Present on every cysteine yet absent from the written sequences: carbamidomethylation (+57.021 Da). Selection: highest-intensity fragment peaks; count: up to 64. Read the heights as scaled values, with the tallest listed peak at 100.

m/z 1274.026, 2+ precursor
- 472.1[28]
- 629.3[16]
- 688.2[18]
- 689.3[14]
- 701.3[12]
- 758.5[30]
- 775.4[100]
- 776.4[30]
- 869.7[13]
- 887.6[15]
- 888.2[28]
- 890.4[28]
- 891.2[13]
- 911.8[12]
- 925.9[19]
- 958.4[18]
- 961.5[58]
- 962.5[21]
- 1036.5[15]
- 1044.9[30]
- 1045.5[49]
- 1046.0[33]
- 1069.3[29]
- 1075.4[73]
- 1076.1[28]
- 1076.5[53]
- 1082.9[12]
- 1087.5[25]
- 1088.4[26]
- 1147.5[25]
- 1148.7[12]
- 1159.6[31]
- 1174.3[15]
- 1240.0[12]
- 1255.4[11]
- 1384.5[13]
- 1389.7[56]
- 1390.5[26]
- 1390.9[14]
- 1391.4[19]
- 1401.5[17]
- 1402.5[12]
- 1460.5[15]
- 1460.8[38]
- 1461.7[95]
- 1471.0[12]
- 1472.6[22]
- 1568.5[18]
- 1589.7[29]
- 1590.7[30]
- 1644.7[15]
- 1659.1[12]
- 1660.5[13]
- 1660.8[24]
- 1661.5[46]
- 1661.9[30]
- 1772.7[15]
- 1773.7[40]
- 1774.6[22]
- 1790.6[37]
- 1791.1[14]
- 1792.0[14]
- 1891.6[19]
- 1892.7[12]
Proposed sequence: EAEEPTTEAEANEANADSSEEAPR (0.99)
Elemental formula: C100H155N29O49
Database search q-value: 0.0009
Protein match: GrpE protein homolog (AB1Y20_021908, A0AB34JGC2)
Species: Prymnesium parvum
Precursor neutral mass: 2546.037 Da
Identified fragments:
- 472.1: y4
- 629.3: a6 or y12-H2O++
- 688.2: y6
- 758.5: b7
- 775.4: y7
- 776.4: y7 isotope
- 887.6: b8
- 890.4: y8
- 891.2: y8 isotope
- 958.4: b9
- 961.5: y9
- 962.5: y9 isotope
- 1044.9: y20++
- 1069.3: b10-H2O
- 1075.4: y10
- 1087.5: b10
- 1174.3: y22++
- 1255.4: b12-NH3
- 1384.5: b13-NH3
- 1389.7: y13
- 1390.5: y13 isotope
- 1401.5: b13
- 1402.5: b13 isotope
- 1460.8: y14
- 1472.6: b14
- 1589.7: y15
- 1590.7: y15 isotope
- 1660.8: y16
- 1772.7: b17

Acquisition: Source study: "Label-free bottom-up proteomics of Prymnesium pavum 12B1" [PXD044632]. The sample was prepared from Prymnesium parvum. Sample details: strain: 12B1; material: lyophilized cell pellet; extract: tryptic peptides (urea/SDS lysate). Enzymatic digestion was performed using trypsin. Mass spectrometer Orbitrap Fusion, fragmentation CID. Expect fragment mass errors of up to 0.5 m/z.